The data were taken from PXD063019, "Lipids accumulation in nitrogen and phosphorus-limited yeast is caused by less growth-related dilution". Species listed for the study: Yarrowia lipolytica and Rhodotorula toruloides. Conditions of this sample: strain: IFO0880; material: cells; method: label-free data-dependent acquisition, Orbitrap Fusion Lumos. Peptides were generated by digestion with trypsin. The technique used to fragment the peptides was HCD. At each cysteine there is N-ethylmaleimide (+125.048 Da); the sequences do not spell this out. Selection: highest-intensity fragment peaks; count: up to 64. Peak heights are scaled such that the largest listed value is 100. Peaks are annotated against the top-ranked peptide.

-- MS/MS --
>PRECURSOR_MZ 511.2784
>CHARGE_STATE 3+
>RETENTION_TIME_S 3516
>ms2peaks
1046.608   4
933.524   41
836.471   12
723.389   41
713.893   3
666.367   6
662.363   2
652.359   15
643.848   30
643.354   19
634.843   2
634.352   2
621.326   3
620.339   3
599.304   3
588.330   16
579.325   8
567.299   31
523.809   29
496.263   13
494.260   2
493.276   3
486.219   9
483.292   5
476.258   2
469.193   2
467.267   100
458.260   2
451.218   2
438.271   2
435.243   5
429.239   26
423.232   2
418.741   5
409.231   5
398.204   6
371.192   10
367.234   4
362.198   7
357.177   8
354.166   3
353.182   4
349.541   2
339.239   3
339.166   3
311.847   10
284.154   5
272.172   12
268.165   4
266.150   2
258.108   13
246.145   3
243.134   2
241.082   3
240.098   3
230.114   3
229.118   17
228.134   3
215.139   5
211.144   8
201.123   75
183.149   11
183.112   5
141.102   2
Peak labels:
272.172,y2
409.231,y3
496.263,y4
567.299,y5
284.154,y5²⁺
666.367,y6
723.389,y7
362.198,y7²⁺
836.471,y8
418.741,y8²⁺
933.524,y9
467.267,y9²⁺
1046.608,y10
523.809,y10²⁺
588.330,y11²⁺
652.359,y12²⁺
435.243,y12³⁺
229.118,b2
357.177,b3
486.219,b4
599.304,b5
458.260,y9-H2O²⁺
579.325,y11-H2O²⁺
643.354,y12-H2O²⁺
643.848,y12-NH3²⁺
339.166,b3-H2O
469.193,b4-NH3
201.123,a2
183.149,internal LP-CO
211.144,internal LP
215.139,internal EL-CO
228.134,internal GVA
230.114,internal QE-CO
240.098,internal QE-H2O
243.134,internal EL
258.108,internal QE
268.165,internal PLG
353.182,internal LQE-H2O
367.234,internal PLGV
371.192,internal LQE
438.271,internal PLGVA
Best match: DLQELPLGVASHPR
Match confidence: 99%
Mods: none; Mass error: -1.3 ppm; Share of listed intensity explained: 86%; Backbone bonds with an ion: 11 of 13